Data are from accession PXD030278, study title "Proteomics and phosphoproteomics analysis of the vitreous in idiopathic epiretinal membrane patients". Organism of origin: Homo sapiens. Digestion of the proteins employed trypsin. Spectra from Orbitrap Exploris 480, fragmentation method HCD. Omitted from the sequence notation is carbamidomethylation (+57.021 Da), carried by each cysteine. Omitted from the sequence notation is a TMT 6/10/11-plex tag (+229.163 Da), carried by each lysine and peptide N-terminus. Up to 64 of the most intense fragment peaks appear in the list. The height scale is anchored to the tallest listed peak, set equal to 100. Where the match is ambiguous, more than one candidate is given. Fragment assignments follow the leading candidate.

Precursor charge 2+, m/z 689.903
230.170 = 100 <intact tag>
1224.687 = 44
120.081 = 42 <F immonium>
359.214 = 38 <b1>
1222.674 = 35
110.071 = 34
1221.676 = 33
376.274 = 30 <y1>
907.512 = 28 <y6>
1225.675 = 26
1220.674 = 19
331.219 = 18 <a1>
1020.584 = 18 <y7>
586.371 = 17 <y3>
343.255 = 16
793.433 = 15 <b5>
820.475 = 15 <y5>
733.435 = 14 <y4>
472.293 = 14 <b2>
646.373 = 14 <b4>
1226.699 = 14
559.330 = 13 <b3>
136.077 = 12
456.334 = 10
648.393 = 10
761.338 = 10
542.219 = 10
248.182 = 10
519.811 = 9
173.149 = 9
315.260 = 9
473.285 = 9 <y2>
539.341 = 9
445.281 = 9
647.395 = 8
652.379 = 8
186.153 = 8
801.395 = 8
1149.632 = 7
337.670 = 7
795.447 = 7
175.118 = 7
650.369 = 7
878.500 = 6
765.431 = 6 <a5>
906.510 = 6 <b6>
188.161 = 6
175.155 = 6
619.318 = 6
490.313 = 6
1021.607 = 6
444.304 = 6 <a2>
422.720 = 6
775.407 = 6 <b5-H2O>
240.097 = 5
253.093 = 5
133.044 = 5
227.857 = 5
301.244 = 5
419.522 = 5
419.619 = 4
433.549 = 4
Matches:
1. ELSSFID(-18.01)K - strong
Modifications: dehydration on D7 | Formula: C58[13C]8H105N11[15N]2O18 | Monoisotopic mass: 1377.7910 Da | Backbone bonds with an ion: 7 of 7 | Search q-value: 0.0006 | Species: Homo sapiens | Neutral mass: 1377.791 Da | Residues the ladder does not order: none